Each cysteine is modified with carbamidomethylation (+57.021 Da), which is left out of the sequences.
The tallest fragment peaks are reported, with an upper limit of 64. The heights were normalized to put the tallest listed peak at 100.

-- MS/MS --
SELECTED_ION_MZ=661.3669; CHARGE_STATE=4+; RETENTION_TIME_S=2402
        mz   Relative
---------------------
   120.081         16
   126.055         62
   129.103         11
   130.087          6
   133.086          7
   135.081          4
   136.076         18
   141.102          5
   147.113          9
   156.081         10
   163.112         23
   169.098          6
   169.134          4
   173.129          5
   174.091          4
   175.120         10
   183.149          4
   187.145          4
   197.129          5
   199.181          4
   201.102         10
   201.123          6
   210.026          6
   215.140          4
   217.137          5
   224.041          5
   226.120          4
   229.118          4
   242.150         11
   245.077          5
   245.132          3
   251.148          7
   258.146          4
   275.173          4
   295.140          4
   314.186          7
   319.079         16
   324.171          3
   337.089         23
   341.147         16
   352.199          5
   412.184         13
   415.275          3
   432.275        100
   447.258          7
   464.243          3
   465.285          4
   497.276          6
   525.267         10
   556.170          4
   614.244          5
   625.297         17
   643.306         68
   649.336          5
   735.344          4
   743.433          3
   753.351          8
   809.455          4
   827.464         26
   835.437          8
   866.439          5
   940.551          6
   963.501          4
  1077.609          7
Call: [Acetyl]-WLPAGDALLQMITIHLPSPVTAQK
Posterior probability: 40%
Not ruled out: none found
Labelled peaks: 129.103 = y1-H2O; 130.087 = y1-NH3; 147.113 = y1; 201.102 = a1; 258.146 = y2-NH3; 275.173 = y2; 314.186 = a2; 324.171 = b2-H2O; 447.258 = y4; 735.344 = b7-H2O; 753.351 = b7; 809.455 = y8-H2O; 827.464 = y8; 866.439 = b8; 940.551 = y9; 1077.609 = y10

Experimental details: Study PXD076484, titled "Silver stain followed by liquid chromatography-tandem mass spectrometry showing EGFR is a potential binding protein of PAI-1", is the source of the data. The material is from Homo sapiens. The sample: strain: Panc-1; material: pancreatic ductal adenocarcinoma cells; treatment: pull-down with bait Flag-PAI-1; extract: anti-Flag immunoprecipitate. Cleaved with trypsin. Acquired on Q Exactive Plus with HCD.